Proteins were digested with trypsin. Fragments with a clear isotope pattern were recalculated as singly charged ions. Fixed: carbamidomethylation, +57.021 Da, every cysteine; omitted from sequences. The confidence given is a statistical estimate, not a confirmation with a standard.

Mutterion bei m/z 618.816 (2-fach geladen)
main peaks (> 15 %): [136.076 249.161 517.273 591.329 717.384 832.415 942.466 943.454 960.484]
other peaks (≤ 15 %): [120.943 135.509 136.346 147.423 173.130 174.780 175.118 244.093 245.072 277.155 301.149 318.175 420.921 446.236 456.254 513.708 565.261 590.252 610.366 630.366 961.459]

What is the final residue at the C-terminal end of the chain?
The residue is lysine (K).

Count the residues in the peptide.
Residue count: 11.

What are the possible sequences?
YIQDSIAQNGK (0.99)

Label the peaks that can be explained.
imm. Y 136.08 | int. QD 244.09 | a2 249.16 | b2 277.16 | y3-17 301.15 | y3 318.18 | y4 446.24 | y5 517.27 | b5-17 590.25 | y6 630.37 | y7 717.38 | y8 832.42 | y9-18 942.47 | y9-17 943.45 | y9 960.48